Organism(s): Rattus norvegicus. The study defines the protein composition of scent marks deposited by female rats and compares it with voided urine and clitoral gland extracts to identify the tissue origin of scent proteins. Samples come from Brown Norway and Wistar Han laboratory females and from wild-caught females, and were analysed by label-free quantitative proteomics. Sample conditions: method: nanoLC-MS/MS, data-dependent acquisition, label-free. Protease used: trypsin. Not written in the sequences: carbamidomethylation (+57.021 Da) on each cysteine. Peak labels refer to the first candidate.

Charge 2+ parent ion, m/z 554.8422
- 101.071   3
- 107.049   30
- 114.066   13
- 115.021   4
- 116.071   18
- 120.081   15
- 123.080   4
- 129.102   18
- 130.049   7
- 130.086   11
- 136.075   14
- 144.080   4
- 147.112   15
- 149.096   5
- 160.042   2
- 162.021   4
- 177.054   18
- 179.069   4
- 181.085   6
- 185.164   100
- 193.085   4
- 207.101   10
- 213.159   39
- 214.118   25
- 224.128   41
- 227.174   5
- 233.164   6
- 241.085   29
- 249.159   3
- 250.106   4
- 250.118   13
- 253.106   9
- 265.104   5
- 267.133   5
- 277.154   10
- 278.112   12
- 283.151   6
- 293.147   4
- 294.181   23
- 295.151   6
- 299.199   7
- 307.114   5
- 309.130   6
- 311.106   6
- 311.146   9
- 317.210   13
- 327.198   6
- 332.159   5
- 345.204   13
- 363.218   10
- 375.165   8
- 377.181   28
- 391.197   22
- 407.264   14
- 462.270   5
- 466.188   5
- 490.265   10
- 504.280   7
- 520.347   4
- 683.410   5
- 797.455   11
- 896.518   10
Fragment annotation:
y1 +K	147.11
y2 +F	294.18
y3 +L	407.26
y4 +L	520.35
y5 +Y	683.41
y6 +N	797.46
y7 +V	896.52
b2 +VL	213.16
y1-H2O	129.10
y1-NH3	130.09
y2-NH3	277.15
a2	185.16
internal-VNY	377.18
internal-NYL	391.20
internal-LVNY	490.27
internal-NYLL	504.28
immonium F	120.08
immonium Y	136.08
Best candidate: VLVNYLLFK 99%
Modified residues: none | Monoisotopic mass: 1107.6692 Da | Error: +0.6 ppm | Explained intensity: 47% | Backbone bonds with an ion: 7 of 8 | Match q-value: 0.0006 | Neutral mass: 1107.670 Da | Termini: one end was not made by the enzyme